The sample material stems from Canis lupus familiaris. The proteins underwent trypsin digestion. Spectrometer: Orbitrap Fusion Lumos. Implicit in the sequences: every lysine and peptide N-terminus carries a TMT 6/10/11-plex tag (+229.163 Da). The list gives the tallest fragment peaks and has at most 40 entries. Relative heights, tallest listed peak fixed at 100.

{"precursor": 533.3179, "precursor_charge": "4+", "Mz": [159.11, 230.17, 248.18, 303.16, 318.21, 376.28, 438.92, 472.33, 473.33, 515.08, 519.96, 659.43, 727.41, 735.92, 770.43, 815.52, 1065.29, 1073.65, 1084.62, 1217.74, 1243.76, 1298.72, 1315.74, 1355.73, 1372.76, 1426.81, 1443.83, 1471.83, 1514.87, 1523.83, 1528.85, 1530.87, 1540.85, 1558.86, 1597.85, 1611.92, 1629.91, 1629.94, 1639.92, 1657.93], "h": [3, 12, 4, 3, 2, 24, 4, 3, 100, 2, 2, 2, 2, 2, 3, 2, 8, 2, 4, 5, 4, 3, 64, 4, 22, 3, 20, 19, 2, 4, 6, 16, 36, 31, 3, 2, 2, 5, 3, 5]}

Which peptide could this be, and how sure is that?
{"RDENKVDGVSVPK": "confident"}

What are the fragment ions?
{"230.17": "tag ion", "376.28": "y1", "473.33": "y2", "659.43": "y4", "727.41": "b9-H2O++", "815.52": "y6", "1084.62": "b5-NH3", "1298.72": "b7-NH3", "1315.74": "b7", "1355.73": "b8-NH3", "1372.76": "b8", "1443.83": "a9", "1471.83": "b9", "1530.87": "a10", "1540.85": "b10-H2O", "1558.86": "b10", "1629.94": "a11", "1639.92": "b11-H2O", "1657.93": "b11"}

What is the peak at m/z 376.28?
The m/z 376.28 peak is y1, meaning the last residue (K), charge 1+.

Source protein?
Eukaryotic translation initiation factor 4B (EIF4B, A0A8C0PPY6), residues 486 to 498.